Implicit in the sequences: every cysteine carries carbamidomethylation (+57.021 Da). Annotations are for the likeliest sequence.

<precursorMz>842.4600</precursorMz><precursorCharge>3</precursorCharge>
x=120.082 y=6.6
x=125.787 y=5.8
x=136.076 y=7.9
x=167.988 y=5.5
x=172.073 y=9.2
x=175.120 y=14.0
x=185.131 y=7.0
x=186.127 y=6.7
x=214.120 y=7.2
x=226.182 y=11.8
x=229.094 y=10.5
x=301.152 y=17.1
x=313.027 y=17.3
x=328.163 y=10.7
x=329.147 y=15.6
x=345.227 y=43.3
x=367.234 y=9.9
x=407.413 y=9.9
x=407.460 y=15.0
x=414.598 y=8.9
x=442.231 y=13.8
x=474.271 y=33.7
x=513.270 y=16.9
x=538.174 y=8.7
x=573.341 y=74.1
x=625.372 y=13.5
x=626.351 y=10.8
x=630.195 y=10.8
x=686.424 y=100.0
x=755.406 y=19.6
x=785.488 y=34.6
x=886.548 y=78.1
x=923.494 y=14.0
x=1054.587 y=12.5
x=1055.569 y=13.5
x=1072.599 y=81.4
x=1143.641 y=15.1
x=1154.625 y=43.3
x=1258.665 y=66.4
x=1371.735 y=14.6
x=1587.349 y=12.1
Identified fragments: y1 +R 175.120 | y3 +GL 345.227 | y4 +E 474.271 | y5 +V 573.341 | y6 +L 686.424 | y7 +V 785.488 | y8 +T 886.548 | y10 +GE 1072.599 | y11 +A 1143.641 | y12 +D 1258.665 | y13 +I 1371.735 | b4 329.147 | b5 +I 442.231 | b6 +A 513.270 | b7 +L 626.351 | b8 +E 755.406 | b12 1154.625 | y10-H2O 1054.587 | y10-NH3 1055.569 | b10-H2O 923.494 | a4 301.152 | int IA 185.131 | int VN 214.120
Shortlist:
  N(deam)GGVIALESVNVIDAGETVLVEGLR [confident]
Monoisotopic mass: 2524.3384 Da
Mass error: +7.8 ppm
Explained intensity: 81%
Bonds covered: 16 of 24
Species: Homo sapiens
Measured neutral mass: 2524.358 Da

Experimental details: Sample organism: Homo sapiens. Proteolysis: trypsin. Note that fragmentation was by HCD.